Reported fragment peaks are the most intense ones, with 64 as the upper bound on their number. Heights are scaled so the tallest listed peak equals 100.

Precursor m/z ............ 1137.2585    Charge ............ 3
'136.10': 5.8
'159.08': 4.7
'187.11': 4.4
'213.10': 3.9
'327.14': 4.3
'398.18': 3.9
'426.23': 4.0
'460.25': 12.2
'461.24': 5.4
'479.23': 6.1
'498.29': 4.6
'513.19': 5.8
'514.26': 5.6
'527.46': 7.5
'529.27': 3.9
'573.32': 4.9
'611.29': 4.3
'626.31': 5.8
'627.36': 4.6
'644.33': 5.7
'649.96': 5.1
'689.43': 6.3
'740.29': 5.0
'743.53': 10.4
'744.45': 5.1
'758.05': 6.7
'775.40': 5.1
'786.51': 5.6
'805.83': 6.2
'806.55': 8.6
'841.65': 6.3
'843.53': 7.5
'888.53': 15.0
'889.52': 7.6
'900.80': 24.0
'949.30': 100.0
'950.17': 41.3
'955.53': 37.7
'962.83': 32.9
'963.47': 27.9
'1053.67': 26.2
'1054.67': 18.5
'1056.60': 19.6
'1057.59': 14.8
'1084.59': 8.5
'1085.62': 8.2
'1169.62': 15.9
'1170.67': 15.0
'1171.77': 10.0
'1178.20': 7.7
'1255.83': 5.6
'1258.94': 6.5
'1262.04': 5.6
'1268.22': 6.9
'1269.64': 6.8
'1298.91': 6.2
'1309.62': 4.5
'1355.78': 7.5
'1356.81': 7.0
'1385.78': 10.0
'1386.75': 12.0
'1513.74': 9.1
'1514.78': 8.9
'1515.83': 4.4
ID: LRTGPFCLPVSVDQPPPSYSVLTPDVALPGMR
Probability correct: 99%
Mods: none | Elemental formula: C154H245N39O44S2 | Monoisotopic mass: 3408.7574 Da | Mass error: -1.1 ppm | Bond coverage: 14 of 31 | Order not shown by the fragments: L1-C7, P9-V10, S11-D13, P16-Y19, S20-V21, P24-D25, P29-R32
Ions assigned: y18(2+) = 949.30, y9 = 955.53, y17(2+) = 900.80, y10 = 1056.60, y11 = 1169.62, b8 = 888.53, y10 isotope = 1057.59, y4 = 460.25, y7 = 743.53, b13 = 1385.78, b14 = 1513.74, b14 isotope = 1514.78, b10 = 1084.59, b8 isotope = 889.52, y13 = 1355.78, y13 isotope = 1356.81, imm(Y) = 136.10, y6 = 644.33, y7 isotope = 744.45, b7 = 775.40, y5 = 573.32

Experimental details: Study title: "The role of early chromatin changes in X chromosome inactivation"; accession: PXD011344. Source organism: Mus musculus. The sample: strain: TX1072 female embryonic stem cell line or derived clone; material: embryonic stem cell nuclear extract; extract: anti-FLAG immunoprecipitation, on-bead digest. Protease for the digest: trypsin. Fragmentation by HCD; spectra measured on Orbitrap Fusion. The fragment scans are low resolution (about ±0.5 m/z).